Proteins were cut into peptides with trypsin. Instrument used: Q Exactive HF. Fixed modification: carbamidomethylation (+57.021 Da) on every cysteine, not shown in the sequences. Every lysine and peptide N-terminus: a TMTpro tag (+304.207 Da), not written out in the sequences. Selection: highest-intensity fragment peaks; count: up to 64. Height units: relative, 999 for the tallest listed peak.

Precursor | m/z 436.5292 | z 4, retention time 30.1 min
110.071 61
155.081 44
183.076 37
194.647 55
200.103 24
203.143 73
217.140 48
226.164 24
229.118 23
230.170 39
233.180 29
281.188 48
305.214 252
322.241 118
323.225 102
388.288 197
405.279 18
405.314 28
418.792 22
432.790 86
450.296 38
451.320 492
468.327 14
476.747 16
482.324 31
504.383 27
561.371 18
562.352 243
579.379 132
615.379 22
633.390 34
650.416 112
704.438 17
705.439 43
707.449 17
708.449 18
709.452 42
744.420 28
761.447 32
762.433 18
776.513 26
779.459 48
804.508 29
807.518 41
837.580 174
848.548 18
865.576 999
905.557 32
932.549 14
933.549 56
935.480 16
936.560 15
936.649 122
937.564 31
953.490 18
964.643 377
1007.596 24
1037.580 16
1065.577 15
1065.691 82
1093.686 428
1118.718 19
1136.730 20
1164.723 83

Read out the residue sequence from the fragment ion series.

The precursor, m/z 436.5292 with charge state 4+, has neutral mass 1742.088 Da.

Here is the y series, read from the C-terminus and starting from water plus a proton (19.018):
y1 451.320: +432.302 = K(+304.21)
y2 579.379: +128.059 = Q
y3 650.416: +71.037 = A
y4 779.459: +129.043 = E
The whole peptide (MH+) lies 963.64 above the last y ion, matching a gap (residues unknown)

Stepping through the b ions from the N-terminus, beginning from a proton (1.007):
b2 865.576: +864.569 = a gap that may be K(+304.21) + Q, after taking off the terminal +304.21 (this step gives no order)
b3 964.643: +99.067 = V
b4 1093.686: +129.043 = E
b5 1164.723: +71.037 = A
Taking water and the last b ion from MH+ leaves 560.36 = a gap that may be K(+304.21) + Q (this step gives no order)

The steps fix [gap 864.569]VEAQK, where a mass stands for residues that they leave open.

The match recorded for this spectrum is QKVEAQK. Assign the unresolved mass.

[TMTpro]-QK[TMTpro] accounts for the 864.569 gap (calc. 864.568).
The peptide's calculated mass is 1742.087 Da.

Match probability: 98%
Assigned peaks:
internal-AQ: 200.103
y1(2+): 226.164
internal-VE: 229.118
cleaved tag: 305.214
a1: 405.279
y1: 451.320
y2-H2O: 561.371
y2-NH3: 562.352
y2: 579.379
y3-NH3: 633.390
y3: 650.416
y4-H2O: 761.447
y4-NH3: 762.433
y4: 779.459
a2: 837.580
b2-NH3: 848.548
b2: 865.576
a3: 936.649
b3: 964.643
a4: 1065.691
b4: 1093.686
a5: 1136.730
b5: 1164.723